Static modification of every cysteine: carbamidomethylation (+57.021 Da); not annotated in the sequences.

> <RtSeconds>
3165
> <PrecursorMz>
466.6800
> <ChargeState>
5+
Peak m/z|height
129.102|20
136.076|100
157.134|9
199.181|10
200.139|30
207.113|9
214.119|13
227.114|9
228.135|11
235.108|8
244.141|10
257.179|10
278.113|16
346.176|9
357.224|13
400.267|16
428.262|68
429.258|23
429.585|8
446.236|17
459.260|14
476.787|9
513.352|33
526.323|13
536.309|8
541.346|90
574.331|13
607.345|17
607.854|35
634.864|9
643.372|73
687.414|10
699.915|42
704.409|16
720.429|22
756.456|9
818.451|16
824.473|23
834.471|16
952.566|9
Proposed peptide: SRLALYNLLAYVKHLKGQNK, 90%
Theoretical neutral mass: 2328.3430 Da
Precursor error: +8.8 ppm
Matched intensity: 82%
Backbone bonds with an ion: 15 of 19
From protein: Interferon-induced protein with tetratricopeptide repeats 5 (IFIT5, Q13325)
Position in protein: 49-68
Protein's organism: Homo sapiens
Neutral mass: 2328.364 Da
Residues the ladder does not order: S1-R2, G17-K20
Interpreted peaks: y(1)-H2O = 129.102; imm(Y) = 136.076; internal NL-CO = 200.139; internal AY-CO = 207.113; b(2)-NH3 = 227.114; internal NL = 228.135; internal AY = 235.108; b(2) = 244.141; internal YN = 278.113; b(3) = 357.224; a(4) = 400.267; b(4) = 428.262; y(4) = 446.236; y(8)++ = 476.787; a(5) = 513.352; y(9)++ = 526.323; b(5) = 541.346; y(5) = 574.331; y(10)++ = 607.854; y(11)-NH3++ = 634.864; y(11)++ = 643.372; y(6) = 687.414; y(12)++ = 699.915; b(6) = 704.409; y(13)++ = 756.456; b(7) = 818.451; y(7) = 824.473; y(8) = 952.566

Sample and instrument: Organism of origin: Homo sapiens. The proteins were cleaved with trypsin. The spectra were recorded with HCD fragmentation.